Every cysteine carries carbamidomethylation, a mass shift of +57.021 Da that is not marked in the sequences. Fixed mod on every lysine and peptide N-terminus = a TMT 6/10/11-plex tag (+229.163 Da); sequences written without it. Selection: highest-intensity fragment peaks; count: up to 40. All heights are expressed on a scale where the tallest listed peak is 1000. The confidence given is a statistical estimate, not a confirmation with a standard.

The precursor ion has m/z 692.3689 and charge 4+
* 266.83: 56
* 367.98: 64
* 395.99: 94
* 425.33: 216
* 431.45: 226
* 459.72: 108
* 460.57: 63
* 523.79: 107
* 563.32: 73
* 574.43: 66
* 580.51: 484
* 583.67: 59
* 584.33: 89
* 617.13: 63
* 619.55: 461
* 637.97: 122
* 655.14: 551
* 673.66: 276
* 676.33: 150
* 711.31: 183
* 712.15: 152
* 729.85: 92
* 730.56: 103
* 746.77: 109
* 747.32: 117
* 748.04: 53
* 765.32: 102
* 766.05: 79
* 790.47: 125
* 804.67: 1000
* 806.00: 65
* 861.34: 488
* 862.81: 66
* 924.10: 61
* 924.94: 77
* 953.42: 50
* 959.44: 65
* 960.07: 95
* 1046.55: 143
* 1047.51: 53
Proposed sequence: GEFINAGQIDALAAM(+15.99)VADSN(+0.98)KR [0.95]
Mods: oxidation on M15 and deamidation on N20; Elemental formula: C113[13C]8H198N30[15N]2O39S; Calculated monoisotopic mass: 2765.4424 Da; Mass error: +1.5 ppm; Matched intensity: 86%; Bonds covered: 15 of 21; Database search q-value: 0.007
Fragment annotation: 266.83 (y2 2+), 367.98 (y4 2+), 395.99 (b5 2+), 425.33 (y5 2+), 431.45 (b6 2+), 459.72 (b7 2+), 523.79 (b8 2+), 563.32 (b3), 574.43 (y14 3+), 580.51 (b9 2+), 617.13 (y15 3+), 619.55 (y9 2+), 637.97 (b10 2+), 655.14 (y10 2+), 673.66 (b11 2+), 676.33 (b4), 711.31 (y11 2+), 729.85 (b12 2+), 747.32 (y12 2+), 765.32 (b13 2+), 790.47 (b5), 804.67 (y13 2+), 861.34 (b6 or y14 2+), 924.10 (b16 2+), 924.94 (y15 2+), 953.42 (y16 2+), 959.44 (b17 2+), 1046.55 (b8), 1047.51 (b8 M+1)

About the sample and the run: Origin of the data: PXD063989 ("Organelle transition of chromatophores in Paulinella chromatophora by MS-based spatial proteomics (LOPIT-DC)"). The sample was sourced from Paulinella chromatophora. The protein sample was treated with trypsin for digestion. MS/MS on Orbitrap Fusion Lumos, fragmentation by CID. The fragment scans are low resolution (about ±0.5 m/z).